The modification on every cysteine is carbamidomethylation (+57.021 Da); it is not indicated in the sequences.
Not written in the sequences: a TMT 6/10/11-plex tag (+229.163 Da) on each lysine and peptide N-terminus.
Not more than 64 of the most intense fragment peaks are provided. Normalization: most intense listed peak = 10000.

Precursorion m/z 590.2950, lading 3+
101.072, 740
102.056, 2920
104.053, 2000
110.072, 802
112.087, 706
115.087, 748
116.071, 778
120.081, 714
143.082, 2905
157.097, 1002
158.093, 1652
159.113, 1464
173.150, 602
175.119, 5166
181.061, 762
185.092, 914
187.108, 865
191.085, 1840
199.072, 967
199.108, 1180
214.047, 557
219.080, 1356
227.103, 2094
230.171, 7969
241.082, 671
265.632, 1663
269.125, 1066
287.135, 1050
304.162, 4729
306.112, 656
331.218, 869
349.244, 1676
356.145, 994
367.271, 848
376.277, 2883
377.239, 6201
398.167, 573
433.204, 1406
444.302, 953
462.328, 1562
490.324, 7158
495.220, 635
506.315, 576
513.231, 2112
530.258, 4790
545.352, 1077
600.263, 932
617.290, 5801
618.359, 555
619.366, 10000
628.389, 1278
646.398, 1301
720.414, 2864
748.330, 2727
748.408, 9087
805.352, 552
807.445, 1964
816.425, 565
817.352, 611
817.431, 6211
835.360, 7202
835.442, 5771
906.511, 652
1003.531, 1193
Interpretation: FLEESVSMSPEER
Probability correct: 0.99
Calculated monoisotopic mass: 1767.8552 Da
Precursor mass error: +4.5 ppm
Bonds covered: 12 of 12
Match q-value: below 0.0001
Precursor neutral mass: 1767.863 Da
Fragment annotation:
101.072, 740 <none>
102.056, 2920 <immonium E>
104.053, 2000 <immonium M>
110.072, 802 <none>
112.087, 706 <immonium R-NH3>
115.087, 748 <none>
116.071, 778 <none>
120.081, 714 <immonium F>
143.082, 2905 <none>
157.097, 1002 <SP-CO internal>
158.093, 1652 <y1-NH3+>
159.113, 1464 <SV-CO internal>
173.150, 602 <none>
175.119, 5166 <y1+>
181.061, 762 <none>
185.092, 914 <SP internal>
187.108, 865 <SV internal>
191.085, 1840 <SM-CO internal>
199.072, 967 <none>
199.108, 1180 <PE-CO internal>
214.047, 557 <none>
219.080, 1356 <SM internal>
227.103, 2094 <PE internal>
230.171, 7969 <whole tag>
241.082, 671 <none>
265.632, 1663 <y4++>
269.125, 1066 <none>
287.135, 1050 <y2-NH3+>
304.162, 4729 <y2+>
306.112, 656 <SMS internal>
331.218, 869 <none>
349.244, 1676 <a1+>
356.145, 994 <PEE internal>
367.271, 848 <none>
376.277, 2883 <none>
377.239, 6201 <b1+>
398.167, 573 <none>
433.204, 1406 <y3+>
444.302, 953 <none>
462.328, 1562 <a2+>
490.324, 7158 <b2+>
495.220, 635 <none>
506.315, 576 <none>
513.231, 2112 <y4-NH3+>
530.258, 4790 <y4+>
545.352, 1077 <none>
600.263, 932 <y5-NH3+>
617.290, 5801 <y5+>
618.359, 555 <none>
619.366, 10000 <b3+>
628.389, 1278 <none>
646.398, 1301 <none>
720.414, 2864 <a4+>
748.330, 2727 <y6+>
748.408, 9087 <b4+>
805.352, 552 <none>
807.445, 1964 <a5+>
816.425, 565 <none>
817.352, 611 <y7-H2O+>
817.431, 6211 <b5-H2O+>
835.360, 7202 <y7+>
835.442, 5771 <b5+>
906.511, 652 <none>
1003.531, 1193 <b7-H2O+>

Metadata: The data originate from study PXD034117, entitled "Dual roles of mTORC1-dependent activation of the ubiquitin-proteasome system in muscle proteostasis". Derived from Mus musculus. Conditions of this sample: material: skeletal muscle. The sample was digested using trypsin. These spectra were measured on Q Exactive HF.